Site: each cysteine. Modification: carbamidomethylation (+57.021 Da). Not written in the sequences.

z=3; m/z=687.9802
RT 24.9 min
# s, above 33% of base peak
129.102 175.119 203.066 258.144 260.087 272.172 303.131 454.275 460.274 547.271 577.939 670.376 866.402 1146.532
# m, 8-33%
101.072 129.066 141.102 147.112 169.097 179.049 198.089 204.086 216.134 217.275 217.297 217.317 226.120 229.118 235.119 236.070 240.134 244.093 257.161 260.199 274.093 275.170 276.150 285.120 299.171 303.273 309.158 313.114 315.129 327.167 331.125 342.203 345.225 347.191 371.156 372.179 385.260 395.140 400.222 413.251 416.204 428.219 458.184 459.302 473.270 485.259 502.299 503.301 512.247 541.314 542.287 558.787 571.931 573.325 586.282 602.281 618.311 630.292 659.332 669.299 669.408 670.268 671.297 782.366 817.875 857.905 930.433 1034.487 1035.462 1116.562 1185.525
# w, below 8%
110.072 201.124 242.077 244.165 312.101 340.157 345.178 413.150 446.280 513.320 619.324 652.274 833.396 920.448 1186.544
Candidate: SDGAPASDSKPGSSEAAPSSKE, probability 90%
Chemical formula: C82H132N24O38
Calculated monoisotopic mass: 2060.9134 Da
Mass error: +2.6 ppm
Intensity explained: 34%
Bonds covered: 10 of 21
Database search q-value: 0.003
Source protein: Brain acid soluble protein 1 (BASP1, P80723)
Observed mass: 2060.919 Da
Termini: one end was not made by the enzyme
Order not fixed by the main ion series: S1-D2, S7-K10, P11-E15, P18-S20, K21-E22
Marked peaks: {"b2": 203.07, "internal GAP": 226.12, "internal APA": 240.13, "b3-H2O": 242.08, "internal DGA": 244.09, "y2-H2O": 258.14, "b3": 260.09, "y2": 276.15, "a4": 303.13, "b4-H2O": 313.11, "internal APAS": 327.17, "b4": 331.13, "y7(2+)": 345.18, "internal PASD": 371.16, "internal PASDS": 458.18, "y5": 547.27, "internal PASDSK": 586.28, "y6": 618.31, "y16(2+)": 782.37, "y17(2+)": 817.88, "y18-NH3(2+)": 857.91, "y18(2+)": 866.40, "y20(2+)": 930.43, "y12": 1146.53}

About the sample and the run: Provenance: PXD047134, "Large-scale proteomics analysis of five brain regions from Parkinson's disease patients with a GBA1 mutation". The sample was sourced from Homo sapiens. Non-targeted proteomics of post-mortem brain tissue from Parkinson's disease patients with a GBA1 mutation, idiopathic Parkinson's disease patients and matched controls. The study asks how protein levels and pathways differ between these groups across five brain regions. Sample details: material: brain tissue; clinical group: idiopathic Parkinson's disease. Enzymatic digestion was performed using trypsin. These are HCD spectra acquired on Q Exactive HF.